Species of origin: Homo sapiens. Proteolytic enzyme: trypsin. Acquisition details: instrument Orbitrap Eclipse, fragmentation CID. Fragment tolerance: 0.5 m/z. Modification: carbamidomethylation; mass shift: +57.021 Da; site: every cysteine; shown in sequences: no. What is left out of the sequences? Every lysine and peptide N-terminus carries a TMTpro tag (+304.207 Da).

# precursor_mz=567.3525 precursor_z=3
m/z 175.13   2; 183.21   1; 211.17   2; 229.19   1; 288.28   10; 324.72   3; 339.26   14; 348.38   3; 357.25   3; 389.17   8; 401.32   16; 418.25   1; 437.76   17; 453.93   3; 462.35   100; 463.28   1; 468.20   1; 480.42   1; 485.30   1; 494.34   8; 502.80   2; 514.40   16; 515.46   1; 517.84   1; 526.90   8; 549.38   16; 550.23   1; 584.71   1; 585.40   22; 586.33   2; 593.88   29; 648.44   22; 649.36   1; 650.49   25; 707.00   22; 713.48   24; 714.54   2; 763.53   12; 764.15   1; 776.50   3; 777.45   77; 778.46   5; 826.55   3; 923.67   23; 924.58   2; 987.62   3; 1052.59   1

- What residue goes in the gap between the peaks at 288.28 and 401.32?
  The gap amounts to 113.04; the matching residue is leucine or isoleucine (L/I) at residue mass 113.08.

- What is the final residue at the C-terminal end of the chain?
  That is arginine (R).

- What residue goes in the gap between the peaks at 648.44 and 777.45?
  The interval measures 129.01 and matches glutamate (E), residue mass 129.04.

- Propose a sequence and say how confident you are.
  1. LMVEPLQAILIR	0.99

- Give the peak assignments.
  y1 (175.13); y2 (288.28); b3 2+ (324.72); y6-H2O 2+ (348.38); y6 2+ (357.25); y3 (401.32); b5 2+ (437.76); y8 2+ (462.35); b6 2+ (494.34); y4 (514.40); y4 isotope (515.46); y9 2+ (526.90); b2 (549.38); b2 isotope (550.23); y5 (585.40); y5 isotope (586.33); b8 2+ (593.88); b3 (648.44); b3 isotope (649.36); b9 2+ (650.49); b10 2+ (707.00); y6 (713.48); y6 isotope (714.54); b11 2+ (763.53); b4 (777.45); b4 isotope (778.46); y7 (826.55); y8 (923.67); y8 isotope (924.58); b6 (987.62)

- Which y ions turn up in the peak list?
  y1, y2, y3, y4, y5, y6, y7, y8 and y9.